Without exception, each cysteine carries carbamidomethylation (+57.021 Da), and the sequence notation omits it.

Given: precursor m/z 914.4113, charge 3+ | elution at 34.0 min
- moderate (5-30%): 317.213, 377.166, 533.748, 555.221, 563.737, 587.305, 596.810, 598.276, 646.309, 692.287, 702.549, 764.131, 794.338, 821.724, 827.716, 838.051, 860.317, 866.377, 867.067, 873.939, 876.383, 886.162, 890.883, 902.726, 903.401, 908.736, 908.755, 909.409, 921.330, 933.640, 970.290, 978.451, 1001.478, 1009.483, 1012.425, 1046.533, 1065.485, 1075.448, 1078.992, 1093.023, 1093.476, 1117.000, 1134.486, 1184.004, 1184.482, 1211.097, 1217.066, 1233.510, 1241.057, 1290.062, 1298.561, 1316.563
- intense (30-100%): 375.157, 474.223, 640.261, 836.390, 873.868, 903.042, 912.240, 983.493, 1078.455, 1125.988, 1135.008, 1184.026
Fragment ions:
y3 +NNQ: 375.157
y4 +V: 474.223
y5 +I: 587.305
y9: 1009.483
y19 2+: 1078.992
b9: 1012.425
b10 2+ +N: 563.737
b20 2+: 1134.486
b21 2+ +V: 1184.026
b22 2+ +N: 1241.057
b10-NH3 2+: 555.221
b20-NH3 2+: 1125.988
precursor-NH3 3+: 908.736
Leading candidate: CIHSSAMPQNYQDSLGHEVIVNNQ
Reliability: 0.80
Neutral mass: 2740.212 Da

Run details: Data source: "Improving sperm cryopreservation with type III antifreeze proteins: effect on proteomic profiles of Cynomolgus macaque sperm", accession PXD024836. Recorded for this sample: organism: Macaca fascicularis; material: sperm. Proteins were proteolysed with trypsin. The mass spectrometer used for acquisition was timsTOF Pro.